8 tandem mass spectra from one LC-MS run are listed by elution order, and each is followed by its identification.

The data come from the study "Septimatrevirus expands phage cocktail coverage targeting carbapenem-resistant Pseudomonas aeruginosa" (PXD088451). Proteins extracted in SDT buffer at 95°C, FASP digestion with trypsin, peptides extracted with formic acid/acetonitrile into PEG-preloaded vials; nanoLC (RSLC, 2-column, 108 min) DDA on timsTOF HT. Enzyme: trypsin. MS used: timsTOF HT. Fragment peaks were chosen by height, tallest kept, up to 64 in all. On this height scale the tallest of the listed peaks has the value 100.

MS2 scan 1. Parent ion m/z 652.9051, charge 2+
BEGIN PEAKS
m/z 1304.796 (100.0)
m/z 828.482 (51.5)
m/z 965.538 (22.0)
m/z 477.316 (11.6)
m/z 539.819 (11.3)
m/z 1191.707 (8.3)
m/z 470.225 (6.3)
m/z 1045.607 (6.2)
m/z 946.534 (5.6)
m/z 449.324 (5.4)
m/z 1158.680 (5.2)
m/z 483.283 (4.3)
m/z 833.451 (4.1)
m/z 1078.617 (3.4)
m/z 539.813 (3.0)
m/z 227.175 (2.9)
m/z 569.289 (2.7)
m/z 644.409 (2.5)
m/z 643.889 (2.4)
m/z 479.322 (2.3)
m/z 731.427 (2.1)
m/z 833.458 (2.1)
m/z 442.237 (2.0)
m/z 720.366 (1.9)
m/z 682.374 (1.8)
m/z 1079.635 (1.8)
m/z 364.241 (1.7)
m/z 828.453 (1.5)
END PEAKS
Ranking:
  ILLHPDSGLVLK (prob. 0.99)
Calculated mass: 1303.7864 Da
Annotated peaks:
  227.175 b2
  449.324 a4
  470.225 int. PDSGL
  477.316 b4
  539.819 y10 2+
  569.289 int. PDSGLV
  643.889 precursor-H2O 2+
  731.427 y7
  828.482 y8
  833.451 b8
  946.534 b9
  965.538 y9
  1045.607 b10
  1078.617 y10
  1158.680 b11
  1191.707 y11
  1304.796 precursor

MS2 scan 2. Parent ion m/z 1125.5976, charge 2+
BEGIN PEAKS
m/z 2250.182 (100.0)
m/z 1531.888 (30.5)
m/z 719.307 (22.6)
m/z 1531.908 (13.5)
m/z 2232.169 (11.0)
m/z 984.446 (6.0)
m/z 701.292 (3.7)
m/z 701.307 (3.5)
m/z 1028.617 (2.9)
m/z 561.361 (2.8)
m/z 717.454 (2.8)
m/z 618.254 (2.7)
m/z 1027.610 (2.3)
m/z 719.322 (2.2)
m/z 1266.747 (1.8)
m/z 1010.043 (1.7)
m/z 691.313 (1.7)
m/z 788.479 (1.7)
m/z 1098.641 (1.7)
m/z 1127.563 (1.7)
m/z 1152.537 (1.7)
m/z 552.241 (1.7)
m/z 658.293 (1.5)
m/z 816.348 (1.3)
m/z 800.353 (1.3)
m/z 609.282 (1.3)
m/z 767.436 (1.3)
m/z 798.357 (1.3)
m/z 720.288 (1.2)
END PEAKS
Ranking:
  MTEAGQTPPAPAAPAAAGVTLTVK (prob. 0.90)
Calculated mass: 2249.1726 Da
Annotated peaks:
  561.361 y5
  618.254 b6
  691.313 a7
  701.292 b7-H2O
  717.454 y7
  719.307 b7
  788.479 y8
  798.357 b8-H2O
  816.348 b8
  984.446 b10
  1027.610 y11
  1028.617 y11 13C
  1098.641 y12
  1152.537 b12
  1266.747 y14
  1531.888 y17
  2250.182 precursor

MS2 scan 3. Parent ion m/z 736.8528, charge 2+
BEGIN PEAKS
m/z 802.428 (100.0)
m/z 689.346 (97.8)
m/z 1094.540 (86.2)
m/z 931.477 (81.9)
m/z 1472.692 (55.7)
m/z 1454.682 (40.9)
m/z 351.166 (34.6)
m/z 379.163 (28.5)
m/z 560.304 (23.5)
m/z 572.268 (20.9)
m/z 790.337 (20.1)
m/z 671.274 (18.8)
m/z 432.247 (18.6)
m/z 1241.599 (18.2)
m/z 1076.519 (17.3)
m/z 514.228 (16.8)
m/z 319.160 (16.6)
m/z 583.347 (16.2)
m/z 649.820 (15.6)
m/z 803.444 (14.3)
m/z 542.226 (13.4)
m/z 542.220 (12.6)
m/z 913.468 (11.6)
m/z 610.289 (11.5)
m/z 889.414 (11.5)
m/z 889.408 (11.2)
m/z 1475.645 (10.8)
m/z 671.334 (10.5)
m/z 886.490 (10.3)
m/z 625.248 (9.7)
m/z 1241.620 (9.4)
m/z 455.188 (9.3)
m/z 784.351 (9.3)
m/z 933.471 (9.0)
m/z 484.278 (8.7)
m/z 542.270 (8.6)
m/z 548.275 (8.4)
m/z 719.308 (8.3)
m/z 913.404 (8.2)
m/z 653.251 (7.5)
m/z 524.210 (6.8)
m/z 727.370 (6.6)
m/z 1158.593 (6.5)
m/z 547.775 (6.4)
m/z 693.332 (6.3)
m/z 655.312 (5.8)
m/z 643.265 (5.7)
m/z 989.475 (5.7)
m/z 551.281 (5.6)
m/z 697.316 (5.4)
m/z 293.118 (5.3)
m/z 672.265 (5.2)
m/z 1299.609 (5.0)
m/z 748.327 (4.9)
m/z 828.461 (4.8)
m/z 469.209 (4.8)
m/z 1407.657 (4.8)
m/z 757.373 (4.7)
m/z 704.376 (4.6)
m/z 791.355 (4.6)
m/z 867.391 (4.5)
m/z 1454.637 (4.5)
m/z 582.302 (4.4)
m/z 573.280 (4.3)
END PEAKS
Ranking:
  SSGFYELEQLDGK (prob. 0.99)
Calculated mass: 1471.6831 Da
Annotated peaks:
  319.160 y3
  351.166 a4
  379.163 b4
  432.247 y4
  484.278 int. LEQL
  514.228 a5
  524.210 b5-H2O
  542.226 b5
  547.775 y9 2+
  548.275 y9 2+ 13C
  560.304 y5
  649.820 y11 2+
  653.251 b6-H2O
  671.274 b6
  671.334 y6-H2O
  689.346 y6
  693.332 y12 2+
  784.351 b7
  802.428 y7
  913.404 b8
  913.468 y8-H2O
  931.477 y8
  1076.519 y9-H2O
  1094.540 y9
  1241.599 y10
  1472.692 precursor

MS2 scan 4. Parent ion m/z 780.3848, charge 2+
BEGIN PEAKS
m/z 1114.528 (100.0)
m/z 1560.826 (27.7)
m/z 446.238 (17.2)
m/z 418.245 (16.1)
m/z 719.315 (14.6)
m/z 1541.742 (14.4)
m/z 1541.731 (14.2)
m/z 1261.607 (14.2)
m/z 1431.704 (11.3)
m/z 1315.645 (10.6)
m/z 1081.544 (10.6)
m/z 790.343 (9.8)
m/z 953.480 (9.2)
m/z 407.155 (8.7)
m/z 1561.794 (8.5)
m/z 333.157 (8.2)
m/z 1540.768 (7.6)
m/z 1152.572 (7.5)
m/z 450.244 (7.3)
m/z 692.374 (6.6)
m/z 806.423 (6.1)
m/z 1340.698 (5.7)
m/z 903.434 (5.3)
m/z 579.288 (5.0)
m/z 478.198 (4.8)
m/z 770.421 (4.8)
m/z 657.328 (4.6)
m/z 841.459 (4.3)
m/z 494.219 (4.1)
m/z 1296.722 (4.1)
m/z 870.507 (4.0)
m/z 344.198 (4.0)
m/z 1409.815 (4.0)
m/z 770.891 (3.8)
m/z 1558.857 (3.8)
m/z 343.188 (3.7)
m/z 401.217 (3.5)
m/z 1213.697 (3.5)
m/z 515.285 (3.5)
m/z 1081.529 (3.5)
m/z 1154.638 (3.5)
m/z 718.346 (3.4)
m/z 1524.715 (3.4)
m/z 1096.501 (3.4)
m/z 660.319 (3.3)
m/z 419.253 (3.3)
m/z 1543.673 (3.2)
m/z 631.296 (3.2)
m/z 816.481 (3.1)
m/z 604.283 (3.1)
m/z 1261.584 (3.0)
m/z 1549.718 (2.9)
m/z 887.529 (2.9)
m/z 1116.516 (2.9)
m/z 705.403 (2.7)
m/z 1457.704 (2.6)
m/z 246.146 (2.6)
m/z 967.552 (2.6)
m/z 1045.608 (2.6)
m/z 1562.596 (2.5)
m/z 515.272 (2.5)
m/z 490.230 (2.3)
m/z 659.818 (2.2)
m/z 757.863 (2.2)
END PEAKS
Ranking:
  GALGFPNLADNEWR (prob. 0.99)
Calculated mass: 1558.7528 Da
Annotated peaks:
  343.188 y2-H2O
  418.245 a5
  446.238 b5
  604.283 y4
  631.296 y10 2+
  657.328 b7
  659.818 y11 2+
  660.319 y11 2+ 13C
  719.315 y5
  770.421 b8
  790.343 y6
  841.459 b9
  903.434 y7
  1096.501 y9-H2O
  1114.528 y9
  1261.607 y10
  1431.704 y12

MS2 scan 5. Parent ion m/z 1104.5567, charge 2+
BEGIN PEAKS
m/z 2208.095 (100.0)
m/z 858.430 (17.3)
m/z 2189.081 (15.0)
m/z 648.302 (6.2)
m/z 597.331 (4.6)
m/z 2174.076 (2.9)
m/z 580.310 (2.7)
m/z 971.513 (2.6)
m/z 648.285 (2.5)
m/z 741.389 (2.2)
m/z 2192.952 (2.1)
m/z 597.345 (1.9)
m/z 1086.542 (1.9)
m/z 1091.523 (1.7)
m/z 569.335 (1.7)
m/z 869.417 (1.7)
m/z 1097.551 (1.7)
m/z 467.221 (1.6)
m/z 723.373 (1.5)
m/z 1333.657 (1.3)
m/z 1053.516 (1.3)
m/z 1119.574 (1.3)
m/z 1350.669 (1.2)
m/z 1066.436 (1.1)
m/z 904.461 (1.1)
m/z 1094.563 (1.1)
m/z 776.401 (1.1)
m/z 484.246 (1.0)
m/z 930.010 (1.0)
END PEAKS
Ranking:
  QQNLLGSYDAFLPIGDNNTK (prob. 0.90)
Calculated mass: 2207.0859 Da
Annotated peaks:
  467.221 b4-NH3
  484.246 b4
  580.310 b5-NH3
  597.331 b5
  648.302 y6
  723.373 b7-H2O
  741.389 b7
  858.430 y8
  904.461 b8
  971.513 y9
  1333.657 b12-NH3
  1350.669 b12
  2208.095 precursor

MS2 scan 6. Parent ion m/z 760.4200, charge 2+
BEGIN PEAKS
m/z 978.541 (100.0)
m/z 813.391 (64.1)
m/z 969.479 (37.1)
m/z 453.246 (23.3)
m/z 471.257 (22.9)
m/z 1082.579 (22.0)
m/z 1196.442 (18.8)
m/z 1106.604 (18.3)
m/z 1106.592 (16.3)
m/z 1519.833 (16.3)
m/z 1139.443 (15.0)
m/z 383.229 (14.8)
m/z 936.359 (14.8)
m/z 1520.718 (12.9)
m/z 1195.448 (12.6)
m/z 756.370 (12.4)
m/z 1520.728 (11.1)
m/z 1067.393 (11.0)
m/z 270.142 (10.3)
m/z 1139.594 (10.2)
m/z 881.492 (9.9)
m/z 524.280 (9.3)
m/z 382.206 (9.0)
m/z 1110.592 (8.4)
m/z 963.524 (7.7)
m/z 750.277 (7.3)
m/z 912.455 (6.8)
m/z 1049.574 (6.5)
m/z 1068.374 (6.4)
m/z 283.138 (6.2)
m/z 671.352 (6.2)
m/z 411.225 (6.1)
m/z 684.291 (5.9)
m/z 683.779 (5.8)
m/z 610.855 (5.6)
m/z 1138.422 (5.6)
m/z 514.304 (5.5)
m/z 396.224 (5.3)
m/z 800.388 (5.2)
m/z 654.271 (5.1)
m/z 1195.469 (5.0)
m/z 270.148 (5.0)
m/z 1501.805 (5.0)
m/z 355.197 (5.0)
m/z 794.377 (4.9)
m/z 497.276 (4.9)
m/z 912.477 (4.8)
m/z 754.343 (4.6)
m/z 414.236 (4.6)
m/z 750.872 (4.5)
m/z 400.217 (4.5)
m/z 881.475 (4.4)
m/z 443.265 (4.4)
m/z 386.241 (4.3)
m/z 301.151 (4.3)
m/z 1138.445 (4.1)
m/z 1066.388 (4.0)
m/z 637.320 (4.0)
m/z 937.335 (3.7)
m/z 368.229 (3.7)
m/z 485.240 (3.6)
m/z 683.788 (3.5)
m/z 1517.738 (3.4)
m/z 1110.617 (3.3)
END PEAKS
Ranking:
  AAASLGAPPLTTFFR (prob. 0.90)
Calculated mass: 1518.8195 Da
Annotated peaks:
  283.138 b4-H2O
  301.151 b4
  386.241 a5
  396.224 b5-H2O
  414.236 b5
  443.265 a6
  453.246 b6-H2O
  471.257 b6
  524.280 b7-H2O
  671.352 y5
  881.492 y7
  978.541 y8
  1049.574 y9
  1106.604 y10
  1519.833 precursor

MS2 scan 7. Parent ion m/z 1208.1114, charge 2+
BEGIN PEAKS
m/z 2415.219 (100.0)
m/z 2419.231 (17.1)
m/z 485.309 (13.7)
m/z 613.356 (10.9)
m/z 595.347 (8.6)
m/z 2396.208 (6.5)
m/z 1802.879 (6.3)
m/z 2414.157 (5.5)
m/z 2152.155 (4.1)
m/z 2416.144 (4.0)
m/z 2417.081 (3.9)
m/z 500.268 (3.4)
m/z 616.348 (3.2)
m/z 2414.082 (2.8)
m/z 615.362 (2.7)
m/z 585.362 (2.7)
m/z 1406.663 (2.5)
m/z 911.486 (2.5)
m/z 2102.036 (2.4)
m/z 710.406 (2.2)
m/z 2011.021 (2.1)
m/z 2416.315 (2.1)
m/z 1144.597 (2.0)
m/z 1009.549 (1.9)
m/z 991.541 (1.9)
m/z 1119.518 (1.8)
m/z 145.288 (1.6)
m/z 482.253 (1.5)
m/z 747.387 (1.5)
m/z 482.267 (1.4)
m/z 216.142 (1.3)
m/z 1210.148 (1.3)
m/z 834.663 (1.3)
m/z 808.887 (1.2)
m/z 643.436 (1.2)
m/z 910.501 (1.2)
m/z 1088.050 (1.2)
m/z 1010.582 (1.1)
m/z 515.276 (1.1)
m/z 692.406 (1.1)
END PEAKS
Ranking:
  LTVADLPAEVSLSDADAMMPQLK (prob. 0.90)
Calculated mass: 2414.2073 Da
Annotated peaks:
  482.267 b5-H2O
  485.309 y4
  500.268 b5
  585.362 a6
  595.347 b6-H2O
  613.356 b6
  616.348 y5
  692.406 b7-H2O
  710.406 b7
  747.387 y6
  808.887 y15-H2O 2+
  910.501 b9
  991.541 b10-H2O
  1009.549 b10
  1119.518 y10
  1406.663 y13
  1802.879 y17
  2102.036 y20
  2415.219 precursor

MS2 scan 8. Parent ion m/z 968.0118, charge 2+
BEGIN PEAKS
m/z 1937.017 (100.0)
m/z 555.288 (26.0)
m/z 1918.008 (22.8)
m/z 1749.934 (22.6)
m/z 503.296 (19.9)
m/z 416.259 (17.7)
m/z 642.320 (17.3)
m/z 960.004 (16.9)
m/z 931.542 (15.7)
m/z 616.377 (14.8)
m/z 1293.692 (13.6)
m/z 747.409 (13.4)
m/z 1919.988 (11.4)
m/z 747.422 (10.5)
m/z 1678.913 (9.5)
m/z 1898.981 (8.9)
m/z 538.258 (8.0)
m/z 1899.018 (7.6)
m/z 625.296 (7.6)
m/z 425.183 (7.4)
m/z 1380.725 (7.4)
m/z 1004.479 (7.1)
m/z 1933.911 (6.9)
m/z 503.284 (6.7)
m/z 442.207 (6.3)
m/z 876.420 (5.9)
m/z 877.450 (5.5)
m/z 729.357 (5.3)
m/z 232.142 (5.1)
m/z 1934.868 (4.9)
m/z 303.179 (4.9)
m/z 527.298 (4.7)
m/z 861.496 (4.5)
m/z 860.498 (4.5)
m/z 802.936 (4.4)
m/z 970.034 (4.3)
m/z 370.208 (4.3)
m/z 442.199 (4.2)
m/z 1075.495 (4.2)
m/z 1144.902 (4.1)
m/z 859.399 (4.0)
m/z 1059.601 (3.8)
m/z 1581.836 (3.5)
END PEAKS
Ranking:
  GQAGQLSSFQALMLSLAGR (prob. 0.99)
Calculated mass: 1934.0044 Da
Annotated peaks:
  232.142 y2
  303.179 y3
  370.208 int. AGQL
  416.259 y4
  425.183 b5-NH3
  442.207 b5
  503.296 y5
  538.258 b6-NH3
  555.288 b6
  616.377 y6
  625.296 b7-NH3
  642.320 b7
  729.357 b8
  747.409 y14 2+
  747.422 y7
  802.936 y15-NH3 2+
  859.399 b9-NH3
  860.498 y8
  861.496 y8 13C
  876.420 b9
  931.542 y9
  1004.479 b10
  1059.601 y10
  1293.692 y12
  1380.725 y13
  1678.913 y16
  1749.934 y17